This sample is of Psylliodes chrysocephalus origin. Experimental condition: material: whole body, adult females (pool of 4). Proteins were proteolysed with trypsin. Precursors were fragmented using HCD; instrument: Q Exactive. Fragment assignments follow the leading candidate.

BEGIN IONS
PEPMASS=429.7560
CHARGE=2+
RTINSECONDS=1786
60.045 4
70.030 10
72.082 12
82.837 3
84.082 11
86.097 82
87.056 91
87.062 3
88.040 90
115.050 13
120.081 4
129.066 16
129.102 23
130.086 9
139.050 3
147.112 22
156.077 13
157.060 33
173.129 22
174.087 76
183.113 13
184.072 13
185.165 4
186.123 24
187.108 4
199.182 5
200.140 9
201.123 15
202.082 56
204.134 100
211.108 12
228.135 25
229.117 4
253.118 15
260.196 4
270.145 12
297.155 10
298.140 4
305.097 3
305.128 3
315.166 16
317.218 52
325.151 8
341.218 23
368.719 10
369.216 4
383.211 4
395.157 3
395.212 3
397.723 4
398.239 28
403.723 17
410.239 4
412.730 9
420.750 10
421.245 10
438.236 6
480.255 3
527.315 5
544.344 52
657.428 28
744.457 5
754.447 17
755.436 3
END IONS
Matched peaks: y(2) = 204.134, a(1) = 87.056, imm. L/I = 86.097, a(2) = 174.087, b(2) = 202.082, y(3) = 317.218, y(5) = 544.344, internal NLLG = 398.239, y(6) = 657.428, internal LN = 228.135, y(2)-H2O = 186.123, internal LNL = 341.218, y(1)-H2O = 129.102, internal SL-CO = 173.129, y(1) = 147.112, b(3) = 315.166, internal SL = 201.123, b(2)-H2O = 184.072, internal SL-H2O = 183.113, imm. K-NH3 = 84.082, precursor-NH3 2+ = 421.245, precursor-H2O 2+ = 420.750, b(3)-H2O = 297.155, y(1)-NH3 = 130.086, internal LN-CO = 200.140, y(5)-NH3 = 527.315, y(7) = 744.457, imm. S = 60.045, y(2)-NH3 = 187.108, b(3)-NH3 = 298.140
Potential peptides:
1. NSLNLLGK [99%]
Modified residues: none | Chemical formula: C37H67N11O12 | Precursor error: +0.4 ppm | Source protein: Apolipophorin (PSYICH_LOCUS3168, A0A9P0CET2) | Protein positions: 1503-1510 | Taxon: Psylliodes chrysocephalus